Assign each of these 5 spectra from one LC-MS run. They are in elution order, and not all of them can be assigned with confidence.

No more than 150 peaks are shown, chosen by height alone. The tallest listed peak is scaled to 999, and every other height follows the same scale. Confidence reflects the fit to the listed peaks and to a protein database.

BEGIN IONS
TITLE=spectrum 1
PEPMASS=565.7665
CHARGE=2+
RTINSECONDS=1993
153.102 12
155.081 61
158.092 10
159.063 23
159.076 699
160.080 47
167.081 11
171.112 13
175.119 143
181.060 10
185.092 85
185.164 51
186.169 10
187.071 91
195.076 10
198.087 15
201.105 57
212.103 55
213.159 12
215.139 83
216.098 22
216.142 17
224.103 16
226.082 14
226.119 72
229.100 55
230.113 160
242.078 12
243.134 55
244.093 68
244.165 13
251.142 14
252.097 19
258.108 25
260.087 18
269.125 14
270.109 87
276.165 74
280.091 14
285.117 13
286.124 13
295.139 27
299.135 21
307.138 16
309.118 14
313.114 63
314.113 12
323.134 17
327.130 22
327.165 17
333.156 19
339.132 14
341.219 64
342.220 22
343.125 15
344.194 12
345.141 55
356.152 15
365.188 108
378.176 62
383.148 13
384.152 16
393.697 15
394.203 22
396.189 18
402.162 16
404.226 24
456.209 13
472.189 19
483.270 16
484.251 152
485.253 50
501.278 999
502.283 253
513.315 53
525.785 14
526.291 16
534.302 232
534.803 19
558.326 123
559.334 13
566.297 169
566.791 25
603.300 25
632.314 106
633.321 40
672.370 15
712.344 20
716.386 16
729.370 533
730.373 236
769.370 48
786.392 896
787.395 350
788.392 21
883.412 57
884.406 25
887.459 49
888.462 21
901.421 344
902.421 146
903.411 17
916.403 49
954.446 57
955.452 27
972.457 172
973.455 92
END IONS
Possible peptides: not identified

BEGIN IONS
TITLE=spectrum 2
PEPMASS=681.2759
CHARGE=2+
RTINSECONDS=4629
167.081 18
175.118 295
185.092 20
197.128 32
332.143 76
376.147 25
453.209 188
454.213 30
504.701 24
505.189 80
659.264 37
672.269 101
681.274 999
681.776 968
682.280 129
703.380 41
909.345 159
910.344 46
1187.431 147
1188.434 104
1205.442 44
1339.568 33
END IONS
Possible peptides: none found

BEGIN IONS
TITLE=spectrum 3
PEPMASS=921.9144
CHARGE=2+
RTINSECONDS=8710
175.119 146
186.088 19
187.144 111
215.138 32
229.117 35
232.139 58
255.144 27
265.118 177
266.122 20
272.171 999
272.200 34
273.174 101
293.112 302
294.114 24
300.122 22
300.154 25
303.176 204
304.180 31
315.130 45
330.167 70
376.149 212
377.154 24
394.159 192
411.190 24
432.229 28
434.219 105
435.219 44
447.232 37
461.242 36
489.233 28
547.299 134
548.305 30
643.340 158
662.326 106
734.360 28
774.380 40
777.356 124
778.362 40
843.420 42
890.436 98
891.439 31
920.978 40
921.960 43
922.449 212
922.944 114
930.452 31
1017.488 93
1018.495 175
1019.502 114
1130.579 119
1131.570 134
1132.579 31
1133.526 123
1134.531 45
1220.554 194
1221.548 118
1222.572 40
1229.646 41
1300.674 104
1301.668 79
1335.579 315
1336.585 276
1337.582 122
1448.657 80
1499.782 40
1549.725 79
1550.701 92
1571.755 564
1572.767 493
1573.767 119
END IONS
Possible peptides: not identified
Several fragments fit a peptide of similar m/z: YETIDSDQIDDIMAGR (2+), giving y1 175.12; y2 232.14; b2 293.11; y3 303.18; b3 394.16; y4 434.22; y5 547.30; y6 662.33; y7 777.36; y8 890.44; y9 1018.50; y10 1133.53; y11 1220.55; y12 1335.58; y14 1549.73

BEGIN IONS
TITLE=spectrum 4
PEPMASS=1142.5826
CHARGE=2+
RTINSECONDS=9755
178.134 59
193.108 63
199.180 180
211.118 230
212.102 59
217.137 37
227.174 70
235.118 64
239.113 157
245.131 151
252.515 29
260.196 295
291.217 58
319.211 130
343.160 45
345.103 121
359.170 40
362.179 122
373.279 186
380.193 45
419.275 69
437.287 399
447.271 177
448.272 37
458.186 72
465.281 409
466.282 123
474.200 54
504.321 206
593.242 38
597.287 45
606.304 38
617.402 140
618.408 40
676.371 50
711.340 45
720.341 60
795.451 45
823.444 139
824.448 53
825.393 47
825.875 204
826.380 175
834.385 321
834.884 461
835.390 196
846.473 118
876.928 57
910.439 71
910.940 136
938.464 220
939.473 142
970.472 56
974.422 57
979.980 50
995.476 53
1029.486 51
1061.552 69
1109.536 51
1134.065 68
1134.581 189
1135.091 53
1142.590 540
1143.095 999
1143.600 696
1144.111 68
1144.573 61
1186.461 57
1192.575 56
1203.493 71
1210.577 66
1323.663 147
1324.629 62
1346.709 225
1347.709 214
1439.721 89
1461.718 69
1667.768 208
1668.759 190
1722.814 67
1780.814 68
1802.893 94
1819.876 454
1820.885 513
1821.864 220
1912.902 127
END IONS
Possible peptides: not identified

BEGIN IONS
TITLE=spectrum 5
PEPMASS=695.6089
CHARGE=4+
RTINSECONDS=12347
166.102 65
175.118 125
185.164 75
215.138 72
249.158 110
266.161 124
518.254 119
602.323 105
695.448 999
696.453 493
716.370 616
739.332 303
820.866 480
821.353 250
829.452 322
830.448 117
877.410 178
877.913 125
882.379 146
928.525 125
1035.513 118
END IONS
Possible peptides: unidentified

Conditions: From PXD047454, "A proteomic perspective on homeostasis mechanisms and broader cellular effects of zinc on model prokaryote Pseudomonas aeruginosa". Source species: Pseudomonas aeruginosa PAO1. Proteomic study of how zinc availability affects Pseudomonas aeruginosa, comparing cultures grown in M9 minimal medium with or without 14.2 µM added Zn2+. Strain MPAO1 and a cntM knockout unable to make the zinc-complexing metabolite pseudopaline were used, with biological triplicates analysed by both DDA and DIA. Cell pellets lysed in HEPES/SDS, benzonase, DTT/iodoacetamide, magnetic bead (SP3-like) clean-up, trypsin digestion; C18 nanoLC 240-min gradient on Q Exactive, DDA top10 and DIA 24 m/z windows. Sample details: material: cells; medium: M9 minimal medium; time: 16 h (mid-log phase). The enzyme used for digestion was trypsin. These spectra were measured on Q Exactive.